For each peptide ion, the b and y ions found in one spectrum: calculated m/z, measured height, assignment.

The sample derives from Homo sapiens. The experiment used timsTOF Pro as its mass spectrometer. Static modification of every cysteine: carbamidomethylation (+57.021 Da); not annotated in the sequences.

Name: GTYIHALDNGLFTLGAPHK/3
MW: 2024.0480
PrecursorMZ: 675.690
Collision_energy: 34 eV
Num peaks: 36
284.172 15 y2
311.687 20 y6(2+)
322.140 19 b3
362.211 17 y7(2+)
381.224 51 y3
435.224 14 b4
435.745 14 y8(2+)
436.219 13 b8(2+)
452.262 24 y4
492.287 15 y9(2+)
493.241 19 b9(2+)
509.283 100 y5
520.798 17 y10(2+)
521.751 42 b10(2+)
572.283 36 b5
578.293 35 b11(2+)
622.367 29 y6
635.333 17 y12(2+)
643.320 19 b6
702.351 9 b13(2+)
723.415 58 y7
756.404 14 b7
787.404 21 b15(2+)
795.923 23 y15(2+)
822.923 13 b16(2+)
852.465 19 y16(2+)
870.483 42 y8
871.431 23 b8
871.449 17 b17(2+)
983.567 17 y9
985.474 9 b9
1040.589 7 y10
1042.495 49 b10
1154.632 3 y11
1155.579 16 b11
1302.648 14 b12

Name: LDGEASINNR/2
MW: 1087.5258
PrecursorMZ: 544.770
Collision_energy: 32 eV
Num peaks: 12
229.118 29 b2
286.140 17 b3
289.162 24 y2
403.205 16 y3
415.182 11 b4
486.219 20 b5
516.289 24 y4
603.321 100 y5
674.358 61 y6
803.401 20 y7
860.422 33 y8
975.449 22 y9

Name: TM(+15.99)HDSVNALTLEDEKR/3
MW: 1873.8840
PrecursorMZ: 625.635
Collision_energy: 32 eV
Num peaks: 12
303.214 100 y2
401.163 37 b7(2+)
432.257 50 y3
547.283 54 y4
588.208 28 b5
676.326 55 y5
687.277 37 b6
789.410 55 y6
801.320 26 b7
872.357 49 b8
890.458 65 y7
1003.542 17 y8

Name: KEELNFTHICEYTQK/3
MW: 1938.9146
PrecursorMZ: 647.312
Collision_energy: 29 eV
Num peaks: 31
258.145 47 b2
275.171 29 y2
376.219 42 y3
387.187 27 b3
431.719 58 b7(2+)
471.223 53 y7(2+)
500.248 71 b8(2+)
500.271 48 b4
539.282 40 y4
539.753 47 y8(2+)
556.790 81 b9(2+)
614.314 38 b5
636.806 39 b10(2+)
663.811 45 y10(2+)
668.325 38 y5
701.327 100 b11(2+)
720.832 29 y11(2+)
761.383 45 b6
777.375 36 y12(2+)
782.859 42 b12(2+)
828.356 47 y6
833.383 57 b13(2+)
841.896 30 y13(2+)
862.430 38 b7
897.412 37 b14(2+)
906.417 34 y14(2+)
941.440 39 y7
999.489 32 b8
1078.499 58 y8
1112.573 15 b9
1179.546 7 y9

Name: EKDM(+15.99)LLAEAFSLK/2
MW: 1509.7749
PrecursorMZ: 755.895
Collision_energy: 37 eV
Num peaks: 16
258.145 97 b2
260.197 83 y2
347.229 45 y3
373.172 17 b3
494.297 62 y4
520.207 58 b4
565.334 78 y5
633.291 68 b5
694.377 35 y6
746.375 68 b6
765.414 100 y7
878.498 60 y8
946.455 34 b8
991.582 43 y9
1138.618 15 y10
1253.645 17 y11

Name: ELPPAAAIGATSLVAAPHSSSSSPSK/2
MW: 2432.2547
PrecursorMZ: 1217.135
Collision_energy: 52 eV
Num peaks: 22
331.198 52 y3
340.187 12 b3
508.277 100 b5
579.314 56 b6
592.294 48 y6
650.351 66 b7
679.326 31 y7
763.435 58 b8
766.358 67 y8
820.456 47 b9
891.493 82 b10
903.417 24 y9
992.541 10 b11
1000.469 47 y10
1071.506 26 y11
1079.573 56 b12
1142.544 41 y12
1192.657 56 b13
1291.726 27 b14
1362.763 46 b15
1441.728 23 y15
1542.776 35 y16

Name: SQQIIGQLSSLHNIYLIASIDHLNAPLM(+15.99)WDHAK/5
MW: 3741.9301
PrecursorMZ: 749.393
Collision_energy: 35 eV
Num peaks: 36
216.098 100 b2
344.156 98 b3
355.209 46 y3
402.179 44 y6(2+)
457.241 32 b4
470.236 33 y4
507.247 48 y8(2+)
570.325 33 b5
599.787 31 y10(2+)
627.346 55 b6
656.315 53 y5
656.329 24 y11(2+)
703.873 31 b13(2+)
724.859 21 y12(2+)
755.405 58 b7
760.415 33 b14(2+)
782.372 44 y13(2+)
803.350 46 y6
838.914 20 y14(2+)
841.947 36 b15(2+)
868.489 21 b8
882.430 32 y15(2+)
916.435 14 y7
917.949 31 y16(2+)
955.521 5 b9
974.491 48 y17(2+)
1013.487 29 y8
1031.033 14 y18(2+)
1042.553 13 b10
1084.524 12 y9
1112.565 36 y19(2+)
1198.567 33 y10
1226.128 12 y21(2+)
1294.658 15 y22(2+)
1311.651 12 y11
1406.739 23 b13

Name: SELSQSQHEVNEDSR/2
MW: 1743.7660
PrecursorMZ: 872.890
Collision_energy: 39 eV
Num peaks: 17
262.151 97 y2
330.166 61 b3
377.178 60 y3
417.198 92 b4
506.221 100 y4
545.257 31 b5
620.263 60 y5
632.289 68 b6
719.332 29 y6
848.374 62 y7
897.406 17 b8
985.433 14 y8
1026.449 32 b9
1200.524 51 y10
1328.583 17 y11
1368.603 30 b12
1483.630 64 b13

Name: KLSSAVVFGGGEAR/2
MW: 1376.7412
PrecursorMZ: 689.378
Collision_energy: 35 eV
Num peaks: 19
246.156 83 y2
329.218 44 b3
375.199 34 y3
416.250 33 b4
487.287 46 b5
489.242 9 y5
546.263 42 y6
586.356 49 b6
685.424 59 b7
693.331 59 y7
792.400 100 y8
832.493 45 b8
891.468 79 y9
946.536 32 b10
962.505 60 y10
1049.537 42 y11
1132.600 36 b12
1136.569 68 y12
1249.654 9 y13

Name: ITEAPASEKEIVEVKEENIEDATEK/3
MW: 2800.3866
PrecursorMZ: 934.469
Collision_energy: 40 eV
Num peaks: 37
215.139 55 b2
344.182 64 b3
377.203 70 y3
415.219 40 b4
448.240 41 y4
512.271 42 b5
563.267 25 y5
583.309 84 b6
585.306 44 b11(2+)
634.840 68 b12(2+)
692.310 25 y6
699.362 38 b13(2+)
702.846 33 y12(2+)
767.368 68 y13(2+)
805.394 16 y7
812.943 37 b15(2+)
816.902 42 y14(2+)
877.465 48 b16(2+)
919.437 34 y8
941.986 41 b17(2+)
1055.549 8 b19(2+)
1056.521 45 b10
1066.534 9 y18(2+)
1110.050 32 y19(2+)
1145.568 59 y20(2+)
1169.605 8 b11
1177.522 47 y10
1177.584 37 b21(2+)
1194.095 100 y21(2+)
1213.103 45 b22(2+)
1229.613 30 y22(2+)
1263.626 8 b23(2+)
1294.135 8 y23(2+)
1305.617 26 y11
1344.659 27 y24(2+)
1404.685 40 y12
1632.796 34 y14

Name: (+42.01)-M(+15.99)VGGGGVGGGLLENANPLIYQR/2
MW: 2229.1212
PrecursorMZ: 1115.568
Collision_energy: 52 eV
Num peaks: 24
289.122 20 b2
303.178 34 y2
346.143 18 b3
403.165 28 b4
460.186 18 b5
466.241 100 y3
517.208 23 b6
579.325 22 y4
616.276 25 b7
673.297 26 b8
692.409 19 y5
730.319 19 b9
787.340 27 b10
789.462 35 y6
900.424 15 b11
903.505 25 y7
974.542 14 y8
1013.508 9 b12
1088.585 17 y9
1142.551 5 b13
1217.627 17 y10
1256.594 13 b14
1327.631 4 b15
1330.711 4 y11